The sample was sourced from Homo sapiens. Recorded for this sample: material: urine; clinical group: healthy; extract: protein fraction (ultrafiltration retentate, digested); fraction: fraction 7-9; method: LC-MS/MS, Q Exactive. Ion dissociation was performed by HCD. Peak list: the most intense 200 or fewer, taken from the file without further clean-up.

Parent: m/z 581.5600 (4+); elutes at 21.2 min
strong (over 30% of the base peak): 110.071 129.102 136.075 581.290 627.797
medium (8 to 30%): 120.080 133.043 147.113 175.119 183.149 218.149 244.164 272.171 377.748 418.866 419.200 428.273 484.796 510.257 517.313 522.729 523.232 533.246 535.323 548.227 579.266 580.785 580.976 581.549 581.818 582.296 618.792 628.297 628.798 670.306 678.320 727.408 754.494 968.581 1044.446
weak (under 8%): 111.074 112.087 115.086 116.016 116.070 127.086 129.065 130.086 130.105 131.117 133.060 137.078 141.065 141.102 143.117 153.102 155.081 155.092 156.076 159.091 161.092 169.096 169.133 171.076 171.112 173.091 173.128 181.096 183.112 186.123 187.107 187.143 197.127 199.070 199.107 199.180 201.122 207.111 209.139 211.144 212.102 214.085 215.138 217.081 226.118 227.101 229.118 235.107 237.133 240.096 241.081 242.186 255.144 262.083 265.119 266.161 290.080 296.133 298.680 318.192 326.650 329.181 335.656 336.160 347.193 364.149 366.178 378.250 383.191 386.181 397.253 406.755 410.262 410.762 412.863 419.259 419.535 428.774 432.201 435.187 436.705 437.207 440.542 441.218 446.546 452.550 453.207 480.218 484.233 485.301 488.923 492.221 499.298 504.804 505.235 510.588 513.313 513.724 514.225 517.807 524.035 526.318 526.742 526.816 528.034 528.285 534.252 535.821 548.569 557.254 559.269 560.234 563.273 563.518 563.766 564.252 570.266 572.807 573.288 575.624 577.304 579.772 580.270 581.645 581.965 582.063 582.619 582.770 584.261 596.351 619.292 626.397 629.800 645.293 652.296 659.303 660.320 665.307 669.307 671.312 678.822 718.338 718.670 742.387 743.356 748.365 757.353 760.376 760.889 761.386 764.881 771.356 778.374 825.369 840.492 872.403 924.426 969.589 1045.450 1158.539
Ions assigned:
175.119	y1
272.171	y2
432.201	y3
533.246	y4
670.306	y5
335.656	y5(2+)
771.356	y6
386.181	y6(2+)
872.403	y7
436.705	y7(2+)
1044.446	y9
522.729	y9(2+)
579.266	y10(2+)
627.797	y11(2+)
418.866	y11(3+)
678.320	y12(2+)
452.550	y12(3+)
528.034	y18(4+)
499.298	b4
727.408	b6
840.492	b7
968.581	b8
484.796	b8(2+)
535.323	b9(2+)
255.144	y2-NH3
652.296	y5-H2O
326.650	y5-H2O(2+)
513.724	y9-H2O(2+)
570.266	y10-H2O(2+)
618.792	y11-H2O(2+)
526.318	b9-H2O(2+)
187.107	a2
577.304	precursor-NH3(4+)
143.117	internal-LG-CO
171.112	internal-LG
181.096	internal-TP-H2O
183.149	internal-PL-CO
199.070	internal-DT-H2O
199.107	internal-TP
201.122	internal-VE-CO
211.144	internal-PL
217.081	internal-DT
229.118	internal-VE
242.186	internal-LK
262.083	internal-TC[Carbamidomethyl]
383.191	internal-PLGD
513.313	internal-KRVE
110.071	imm(H)
112.087	imm(R-NH3)
133.043	imm(C(cam))
111.074	imm(H) 13C
336.160	y5(2+) 13C
419.200	y11(3+) 13C
419.535	y11(3+) 13C2
437.207	y7(2+) 13C
485.301	b8(2+) 13C
514.225	y9-H2O(2+) 13C
523.232	y9(2+) 13C
526.816	b9-H2O(2+) 13C
528.285	y18(4+) 13C
534.252	y4 13C
535.821	b9(2+) 13C
579.772	y10(2+) 13C
580.270	y10(2+) 13C2
619.292	y11-H2O(2+) 13C
628.297	y11(2+) 13C
628.798	y11(2+) 13C2
671.312	y5 13C
678.822	y12(2+) 13C
969.589	b8 13C
1045.450	y9 13C
Proposed sequence: VDKRVELKTPLGDTTHTC[Carbamidomethyl]PR
Match confidence: 0.99
Monoisotopic mass: 2322.2114 Da | Mass error: -0.2 ppm | Share of listed intensity explained: 44% | Backbone bonds with an ion: 15 of 19 | Order not shown by the fragments: V1-D2, K3-R4, V5-E6, G12-D13